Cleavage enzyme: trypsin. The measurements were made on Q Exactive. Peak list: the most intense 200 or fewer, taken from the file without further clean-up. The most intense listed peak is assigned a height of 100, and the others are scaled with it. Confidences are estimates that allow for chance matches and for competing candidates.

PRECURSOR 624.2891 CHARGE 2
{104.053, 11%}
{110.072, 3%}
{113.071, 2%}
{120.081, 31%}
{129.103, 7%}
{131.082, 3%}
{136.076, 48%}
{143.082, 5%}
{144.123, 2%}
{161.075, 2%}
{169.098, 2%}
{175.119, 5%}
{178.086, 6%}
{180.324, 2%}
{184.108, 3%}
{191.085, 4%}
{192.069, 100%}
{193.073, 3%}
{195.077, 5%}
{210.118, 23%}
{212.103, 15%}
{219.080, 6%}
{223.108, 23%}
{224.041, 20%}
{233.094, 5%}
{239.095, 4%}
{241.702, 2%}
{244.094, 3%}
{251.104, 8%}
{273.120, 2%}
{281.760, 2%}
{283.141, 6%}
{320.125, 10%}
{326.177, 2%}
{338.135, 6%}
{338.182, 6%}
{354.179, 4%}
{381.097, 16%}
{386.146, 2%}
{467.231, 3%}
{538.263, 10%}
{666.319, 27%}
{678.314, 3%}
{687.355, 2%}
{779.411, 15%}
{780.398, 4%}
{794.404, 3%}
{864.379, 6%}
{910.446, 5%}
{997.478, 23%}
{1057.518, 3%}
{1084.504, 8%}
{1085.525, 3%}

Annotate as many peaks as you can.
136.076  Y immonium
666.319  y5+
223.108  a2+
997.478  y8+
779.411  y6+
104.053  M immonium
538.263  y4+
320.125  b3-H2O+
251.104  b2+
1084.504  y9+
338.182  y2+
338.135  b3+
219.080  SM internal
175.119  y1+
910.446  y7+
233.094  b2-H2O+
191.085  SM-CO internal
467.231  y3+

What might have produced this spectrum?
#1 YSSMIQAEYR | 99%

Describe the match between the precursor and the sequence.
m/z calculated: 624.2899. Resulting error: -1.3 ppm.

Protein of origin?
DNA polymerase III PolC-type (polC, P13267), residues 145 to 154.